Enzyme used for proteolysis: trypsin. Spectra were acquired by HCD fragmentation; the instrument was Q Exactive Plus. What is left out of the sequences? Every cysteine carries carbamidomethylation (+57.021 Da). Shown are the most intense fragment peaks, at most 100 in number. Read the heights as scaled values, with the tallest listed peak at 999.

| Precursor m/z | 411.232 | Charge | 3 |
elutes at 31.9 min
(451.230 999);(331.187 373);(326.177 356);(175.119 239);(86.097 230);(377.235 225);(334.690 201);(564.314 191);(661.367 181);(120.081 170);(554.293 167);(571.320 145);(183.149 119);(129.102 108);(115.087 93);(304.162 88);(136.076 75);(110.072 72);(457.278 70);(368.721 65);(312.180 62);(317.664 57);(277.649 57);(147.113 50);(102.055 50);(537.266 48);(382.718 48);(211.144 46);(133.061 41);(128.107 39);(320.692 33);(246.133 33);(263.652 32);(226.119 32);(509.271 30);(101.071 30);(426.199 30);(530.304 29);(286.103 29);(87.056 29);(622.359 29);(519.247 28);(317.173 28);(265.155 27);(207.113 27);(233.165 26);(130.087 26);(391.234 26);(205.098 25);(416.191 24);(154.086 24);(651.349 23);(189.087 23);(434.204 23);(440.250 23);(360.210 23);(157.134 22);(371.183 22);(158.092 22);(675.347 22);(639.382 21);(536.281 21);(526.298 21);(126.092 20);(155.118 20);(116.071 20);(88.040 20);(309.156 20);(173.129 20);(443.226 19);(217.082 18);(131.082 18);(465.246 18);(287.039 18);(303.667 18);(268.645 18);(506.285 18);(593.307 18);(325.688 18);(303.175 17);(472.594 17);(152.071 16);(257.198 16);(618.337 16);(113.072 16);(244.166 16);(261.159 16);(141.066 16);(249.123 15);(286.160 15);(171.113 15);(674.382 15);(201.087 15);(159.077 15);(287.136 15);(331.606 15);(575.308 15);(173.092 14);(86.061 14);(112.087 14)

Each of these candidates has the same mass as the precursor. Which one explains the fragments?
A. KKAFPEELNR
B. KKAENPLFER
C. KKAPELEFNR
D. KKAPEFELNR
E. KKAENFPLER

Answer: B

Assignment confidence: near certain
Explained peaks: imm. L/I 86.097 | imm. N 87.056 | imm. E 102.055 | imm. R-NH3 112.087 | imm. F 120.081 | b2^2 129.102 | y1-NH3 158.092 | int(AE-CO) 173.092 | y1 175.119 | int(PL-CO) 183.149 | int(AE) 201.087 | int(PL) 211.144 | y3^2 226.119 | int(LF-CO) 233.165 | b2 257.198 | int(LF) 261.159 | b5-NH3^2 277.649 | b5^2 286.160 | y2-NH3 287.136 | y2 304.162 | b6-H2O^2 325.688 | b6-NH3^2 326.177 | y5^2 331.187 | b6^2 334.690 | b7-NH3^2 382.718 | b7^2 391.234 | y3-NH3 434.204 | b4-NH3 440.250 | int(KAEN) 443.226 | y3 451.230 | b4 457.278 | b5-NH3 554.293 | y4 564.314 | b5 571.320 | b6-NH3 651.349 | y5 661.367